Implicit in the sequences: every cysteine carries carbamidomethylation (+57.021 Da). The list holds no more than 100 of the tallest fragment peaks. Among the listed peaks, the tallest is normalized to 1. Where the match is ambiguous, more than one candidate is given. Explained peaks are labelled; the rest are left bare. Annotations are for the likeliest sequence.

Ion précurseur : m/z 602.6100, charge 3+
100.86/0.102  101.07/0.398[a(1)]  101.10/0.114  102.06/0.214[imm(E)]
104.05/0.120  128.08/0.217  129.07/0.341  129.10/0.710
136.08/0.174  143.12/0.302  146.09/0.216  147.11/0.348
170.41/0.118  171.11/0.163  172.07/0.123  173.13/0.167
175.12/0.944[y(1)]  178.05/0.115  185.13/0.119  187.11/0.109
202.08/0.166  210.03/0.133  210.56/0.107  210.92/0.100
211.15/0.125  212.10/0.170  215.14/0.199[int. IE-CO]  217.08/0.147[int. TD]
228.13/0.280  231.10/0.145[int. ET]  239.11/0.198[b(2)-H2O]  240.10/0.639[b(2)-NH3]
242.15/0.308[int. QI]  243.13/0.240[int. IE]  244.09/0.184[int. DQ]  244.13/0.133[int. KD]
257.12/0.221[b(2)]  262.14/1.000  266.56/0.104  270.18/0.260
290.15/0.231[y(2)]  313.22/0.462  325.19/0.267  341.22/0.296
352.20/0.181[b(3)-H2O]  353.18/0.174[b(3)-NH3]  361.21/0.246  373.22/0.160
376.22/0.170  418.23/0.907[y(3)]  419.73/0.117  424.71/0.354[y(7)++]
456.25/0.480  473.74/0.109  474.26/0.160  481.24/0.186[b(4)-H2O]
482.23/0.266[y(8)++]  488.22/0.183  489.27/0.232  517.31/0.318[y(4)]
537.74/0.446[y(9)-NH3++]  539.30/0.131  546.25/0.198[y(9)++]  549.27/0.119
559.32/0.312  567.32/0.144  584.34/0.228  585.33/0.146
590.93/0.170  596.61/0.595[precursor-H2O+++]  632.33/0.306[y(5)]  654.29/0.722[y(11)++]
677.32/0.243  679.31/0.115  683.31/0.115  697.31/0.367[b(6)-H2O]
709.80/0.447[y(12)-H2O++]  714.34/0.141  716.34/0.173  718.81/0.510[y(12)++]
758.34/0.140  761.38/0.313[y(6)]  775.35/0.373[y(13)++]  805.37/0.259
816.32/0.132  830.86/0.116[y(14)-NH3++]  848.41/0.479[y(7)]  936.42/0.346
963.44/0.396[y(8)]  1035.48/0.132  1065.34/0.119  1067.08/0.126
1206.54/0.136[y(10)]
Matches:
  QQIETDQDSEDVKDR 0.99
Formula: C71H116N22O33
Calculated monoisotopic mass: 1804.8075 Da
Measured neutral mass: 1804.808 Da
Probably co-isolated: AVVMQQASSER [z=2] - b(2) (171.11); b(3) (270.18); y(6) (677.32); y(8) (936.42); y(9) (1035.48)

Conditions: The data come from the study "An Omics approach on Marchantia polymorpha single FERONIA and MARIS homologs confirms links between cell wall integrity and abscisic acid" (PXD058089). Sample from Marchantia polymorpha. Recorded for this sample: run type: fraction series; material: thallus with rhizoids; pooled conditions: Tak-1, Tak-2, Mpfer-1, Mpmri-1; extract: strong cation exchange fractionation; fraction: SCX fraction 5. The digest was prepared with trypsin. Instrument: Q Exactive Plus; fragmentation: HCD.